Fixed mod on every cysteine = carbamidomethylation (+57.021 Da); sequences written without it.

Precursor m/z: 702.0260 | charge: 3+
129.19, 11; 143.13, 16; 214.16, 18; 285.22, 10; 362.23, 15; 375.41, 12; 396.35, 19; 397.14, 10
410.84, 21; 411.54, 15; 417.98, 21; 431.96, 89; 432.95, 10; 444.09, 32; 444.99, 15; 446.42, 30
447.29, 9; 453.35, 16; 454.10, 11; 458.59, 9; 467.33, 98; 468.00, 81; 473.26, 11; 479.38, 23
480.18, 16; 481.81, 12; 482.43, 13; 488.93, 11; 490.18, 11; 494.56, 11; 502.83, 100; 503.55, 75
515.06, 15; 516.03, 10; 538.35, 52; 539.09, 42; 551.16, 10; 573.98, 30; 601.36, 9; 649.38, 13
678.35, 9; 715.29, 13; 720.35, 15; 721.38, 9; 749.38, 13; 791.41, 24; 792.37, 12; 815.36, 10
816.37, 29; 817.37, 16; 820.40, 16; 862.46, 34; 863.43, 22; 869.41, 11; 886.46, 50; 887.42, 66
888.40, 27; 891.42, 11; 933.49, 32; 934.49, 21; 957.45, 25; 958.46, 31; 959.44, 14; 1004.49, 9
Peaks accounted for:
mz,ion
362.23,y4
490.18,y5
601.36,y6
715.29,y7
816.37,y8
887.42,y9
958.46,y10
649.38,b6
720.35,b7
791.41,b8
396.35,b8(2+)
862.46,b9
431.96,b9(2+)
933.49,b10
467.33,b10(2+)
1004.49,b11
502.83,b11(2+)
538.35,b12(2+)
573.98,b13(2+)
473.26,y5-17
869.41,y9-18
891.42,b20-18(2+)
285.22,a3
792.37,b8 isotope
817.37,y8 isotope
863.43,b9 isotope
888.40,y9 isotope
934.49,b10 isotope
959.44,y10 isotope
Match: LAQQHAAAAAAAAAATNQ[Ammonia-loss]QGSAK, probability 35%; LAQQHAAAAAAAAAATN[Ammonia-loss]QQGSAK, probability 25%; LAQQHAAAAAAAAAATNQQ[Ammonia-loss]GSAK, probability 15%; other, probability 25%
The fragments leave the site open.
Precursor neutral mass: 2103.056 Da

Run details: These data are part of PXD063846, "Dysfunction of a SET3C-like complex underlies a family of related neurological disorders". Sample species: Mus musculus. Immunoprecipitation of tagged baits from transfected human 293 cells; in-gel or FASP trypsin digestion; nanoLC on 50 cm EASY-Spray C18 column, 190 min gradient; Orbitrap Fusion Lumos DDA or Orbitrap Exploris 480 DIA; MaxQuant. Peptides were generated by digestion with trypsin. Fragmentation = HCD. Low-resolution MS/MS; allow 0.5 m/z on fragment masses.